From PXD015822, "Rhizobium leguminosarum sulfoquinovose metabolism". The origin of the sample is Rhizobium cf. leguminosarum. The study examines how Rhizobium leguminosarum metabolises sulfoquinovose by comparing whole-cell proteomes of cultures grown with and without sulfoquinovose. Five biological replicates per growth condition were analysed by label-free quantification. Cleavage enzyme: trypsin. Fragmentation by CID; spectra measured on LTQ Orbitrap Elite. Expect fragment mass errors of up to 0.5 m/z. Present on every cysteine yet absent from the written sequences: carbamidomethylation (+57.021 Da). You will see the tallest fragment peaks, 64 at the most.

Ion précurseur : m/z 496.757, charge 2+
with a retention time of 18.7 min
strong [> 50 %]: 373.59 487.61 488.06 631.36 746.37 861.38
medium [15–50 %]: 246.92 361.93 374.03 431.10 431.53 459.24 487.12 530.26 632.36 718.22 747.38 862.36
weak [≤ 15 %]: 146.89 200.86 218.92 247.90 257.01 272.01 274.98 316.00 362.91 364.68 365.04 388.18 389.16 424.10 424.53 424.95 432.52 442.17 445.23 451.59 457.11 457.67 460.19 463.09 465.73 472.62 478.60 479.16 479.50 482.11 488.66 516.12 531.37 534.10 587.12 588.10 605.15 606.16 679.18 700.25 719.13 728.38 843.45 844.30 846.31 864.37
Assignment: MDDTAALKK
Probability correct: 99%
Could also be: -
PTMs: none
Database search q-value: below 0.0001
Neutral mass: 991.499 Da
What each peak is:
y1 146.89
a2 218.92
b2 246.92
y2 274.98
b3 361.93
b3 isotope 362.91
y7^2 373.59
y3 388.18
y3 isotope 389.16
y8^2 431.10
y4-17 442.17
y4 459.24
y4 isotope 460.19
b4 463.09
precursor-18^2 487.61
b5-18 516.12
y5 530.26
y5 isotope 531.37
b5 534.10
b6-18 587.12
b6-18 isotope 588.10
b6 605.15
y6 631.36
y6 isotope 632.36
b7-18 700.25
b7 718.22
b7 isotope 719.13
y7-18 728.38
y7 746.37
y7 isotope 747.38
y8-18 843.45
b8 846.31
y8 861.38
y8 isotope 862.36